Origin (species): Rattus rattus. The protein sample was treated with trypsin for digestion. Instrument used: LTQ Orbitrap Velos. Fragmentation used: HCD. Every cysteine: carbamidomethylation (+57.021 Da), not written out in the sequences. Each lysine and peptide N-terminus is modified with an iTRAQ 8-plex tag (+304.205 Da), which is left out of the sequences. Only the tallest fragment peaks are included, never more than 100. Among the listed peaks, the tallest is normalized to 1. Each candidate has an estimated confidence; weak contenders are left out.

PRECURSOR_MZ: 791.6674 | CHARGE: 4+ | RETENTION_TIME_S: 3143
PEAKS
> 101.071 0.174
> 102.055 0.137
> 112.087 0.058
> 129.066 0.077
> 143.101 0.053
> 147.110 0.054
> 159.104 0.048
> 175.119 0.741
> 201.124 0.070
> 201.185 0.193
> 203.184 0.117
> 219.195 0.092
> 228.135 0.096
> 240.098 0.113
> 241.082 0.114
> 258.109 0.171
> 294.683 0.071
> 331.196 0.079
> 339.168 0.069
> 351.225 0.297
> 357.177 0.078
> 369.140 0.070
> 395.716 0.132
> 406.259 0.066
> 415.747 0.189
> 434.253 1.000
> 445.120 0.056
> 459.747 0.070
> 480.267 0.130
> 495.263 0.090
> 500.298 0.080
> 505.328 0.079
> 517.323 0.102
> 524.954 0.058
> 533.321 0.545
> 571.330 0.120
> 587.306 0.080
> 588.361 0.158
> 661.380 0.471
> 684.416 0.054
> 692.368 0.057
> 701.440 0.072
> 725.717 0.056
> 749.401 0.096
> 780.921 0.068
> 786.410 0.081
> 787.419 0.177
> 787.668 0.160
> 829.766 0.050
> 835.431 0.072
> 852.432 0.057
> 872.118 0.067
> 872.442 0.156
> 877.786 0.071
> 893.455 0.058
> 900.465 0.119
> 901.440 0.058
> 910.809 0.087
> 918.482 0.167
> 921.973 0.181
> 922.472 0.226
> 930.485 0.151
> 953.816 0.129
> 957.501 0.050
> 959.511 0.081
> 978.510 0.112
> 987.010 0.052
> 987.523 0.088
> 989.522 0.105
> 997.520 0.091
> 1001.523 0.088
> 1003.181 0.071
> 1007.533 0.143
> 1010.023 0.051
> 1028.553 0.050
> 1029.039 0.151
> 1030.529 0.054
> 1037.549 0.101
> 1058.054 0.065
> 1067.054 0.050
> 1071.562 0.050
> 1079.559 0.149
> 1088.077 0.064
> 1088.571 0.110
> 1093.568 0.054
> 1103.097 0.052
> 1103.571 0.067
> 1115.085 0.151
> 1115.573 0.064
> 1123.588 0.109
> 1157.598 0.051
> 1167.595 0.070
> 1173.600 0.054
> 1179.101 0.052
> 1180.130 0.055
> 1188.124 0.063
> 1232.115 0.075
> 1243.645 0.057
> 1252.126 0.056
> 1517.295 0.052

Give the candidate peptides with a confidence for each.
EVQEQATTLGTERNTLEEELASVRR (0.99)

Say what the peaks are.
101.071 → imm Q
102.055 → imm E
112.087 → imm R-NH3
175.119 → y1
228.135 → int(VQ)
240.098 → int(QE-H2O)
258.109 → int(QE)
294.683 → y5++
339.168 → int(VQE-H2O)
351.225 → y6++
357.177 → int(VQE)
406.259 → a1
415.747 → y7++
434.253 → b1
480.267 → y8++
500.298 → y4-NH3
505.328 → a2
517.323 → y4
524.954 → y13+++
533.321 → b2
571.330 → y5-NH3
588.361 → y5
661.380 → b3
684.416 → y6-NH3
701.440 → y6
725.717 → y19+++
749.401 → y20+++
787.419 → precursor-NH3++++
787.668 → precursor-NH3++++ iso1
877.786 → y23+++
893.455 → y15-NH3++
900.465 → b5-H2O
910.809 → y24+++
918.482 → b5
921.973 → y16-NH3++
922.472 → b14-H2O++
930.485 → y16++
978.510 → y17-NH3++
987.010 → y17++
987.523 → y17++ iso1
989.522 → b6
1028.553 → y18-H2O++
1029.039 → y18-NH3++
1037.549 → y18++
1071.562 → y9-NH3
1079.559 → y19-NH3++
1088.077 → y19++
1088.571 → y9
1115.085 → y20-NH3++
1115.573 → y20-NH3++ iso1
1123.588 → y20++
1167.595 → b18++
1173.600 → b8-H2O
1179.101 → y21-NH3++
1232.115 → b19++
1243.645 → y22-NH3++
1252.126 → y22++

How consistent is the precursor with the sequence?
Against the calculated m/z of 791.6679, the error is -0.6 ppm.

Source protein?
Kinesin-like protein KIFC1 (Kifc1, Q5XI63, Rattus norvegicus), residues 193 to 217.

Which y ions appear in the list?
y1, y4, y5, y6, y7, y8, y9, y13, y16, y17, y18, y19, y20, y22, y23 and y24.

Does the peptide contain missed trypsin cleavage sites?
2, after R13 and R24.